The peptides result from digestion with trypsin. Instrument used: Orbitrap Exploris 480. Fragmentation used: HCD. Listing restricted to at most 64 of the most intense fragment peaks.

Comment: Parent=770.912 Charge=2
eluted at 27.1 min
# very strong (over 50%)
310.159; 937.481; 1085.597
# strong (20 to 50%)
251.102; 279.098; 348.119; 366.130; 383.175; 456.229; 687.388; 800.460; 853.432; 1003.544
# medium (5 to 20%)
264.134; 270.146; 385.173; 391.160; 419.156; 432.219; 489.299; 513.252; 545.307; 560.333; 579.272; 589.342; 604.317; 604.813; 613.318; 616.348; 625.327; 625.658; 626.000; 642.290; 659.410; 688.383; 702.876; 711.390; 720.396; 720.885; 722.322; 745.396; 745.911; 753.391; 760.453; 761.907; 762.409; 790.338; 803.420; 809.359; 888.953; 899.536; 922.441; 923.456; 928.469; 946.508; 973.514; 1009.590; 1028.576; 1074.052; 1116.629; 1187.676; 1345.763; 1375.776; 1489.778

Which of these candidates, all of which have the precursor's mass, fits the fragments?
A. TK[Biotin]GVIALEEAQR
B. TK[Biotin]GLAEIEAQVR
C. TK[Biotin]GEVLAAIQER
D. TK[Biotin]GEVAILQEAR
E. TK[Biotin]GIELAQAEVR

Best fit: C

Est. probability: 0.90
Fragment assignments: 432.219 -> y3, 545.307 -> y4, 616.348 -> y5, 687.388 -> y6, 800.460 -> y7, 899.536 -> y8, 1028.576 -> y9, 1085.597 -> y10, 720.396 -> y11 2+, 456.229 -> b2, 513.252 -> b3, 642.290 -> b4, 711.390 -> y11-H2O 2+, 761.907 -> parent-H2O 2+, 762.409 -> parent-NH3 2+